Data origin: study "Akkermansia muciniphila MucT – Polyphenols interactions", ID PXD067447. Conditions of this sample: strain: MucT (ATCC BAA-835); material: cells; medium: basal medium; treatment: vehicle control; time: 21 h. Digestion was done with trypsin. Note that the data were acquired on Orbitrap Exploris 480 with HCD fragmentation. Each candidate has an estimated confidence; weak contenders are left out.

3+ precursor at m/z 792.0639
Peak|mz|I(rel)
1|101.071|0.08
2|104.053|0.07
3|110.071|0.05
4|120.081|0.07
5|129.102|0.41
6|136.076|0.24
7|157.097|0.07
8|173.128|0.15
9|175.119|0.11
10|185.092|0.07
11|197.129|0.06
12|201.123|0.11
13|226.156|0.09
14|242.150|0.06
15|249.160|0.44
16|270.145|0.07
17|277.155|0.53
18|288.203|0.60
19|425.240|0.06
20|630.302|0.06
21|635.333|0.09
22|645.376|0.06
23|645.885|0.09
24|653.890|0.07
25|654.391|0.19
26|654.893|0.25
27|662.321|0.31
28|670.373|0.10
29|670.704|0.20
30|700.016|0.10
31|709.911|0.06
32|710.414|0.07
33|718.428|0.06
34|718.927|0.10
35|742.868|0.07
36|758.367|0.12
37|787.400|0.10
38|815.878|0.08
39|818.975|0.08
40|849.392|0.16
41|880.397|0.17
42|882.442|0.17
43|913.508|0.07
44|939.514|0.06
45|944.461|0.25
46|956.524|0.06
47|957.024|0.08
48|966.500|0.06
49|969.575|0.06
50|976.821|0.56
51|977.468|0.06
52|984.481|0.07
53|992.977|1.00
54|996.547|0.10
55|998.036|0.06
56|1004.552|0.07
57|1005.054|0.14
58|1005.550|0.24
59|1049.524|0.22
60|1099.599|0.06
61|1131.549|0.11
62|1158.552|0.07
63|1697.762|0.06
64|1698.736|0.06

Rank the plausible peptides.
IYLPKEDMDRFGYTLEDLR
Match probability: 0.99

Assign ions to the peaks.
175.12,y(1)
288.20,y(2)
635.33,y(10)^2+
758.37,y(12)^2+
815.88,y(13)^2+
880.40,y(14)^2+
992.98,y(16)^2+
662.32,y(16)^3+
1049.52,y(17)^2+
700.02,y(17)^3+
277.16,b(2)
977.47,b(16)-18^2+
249.16,a(2)
226.16,int(PK)
104.05,imm M
120.08,imm F
136.08,imm Y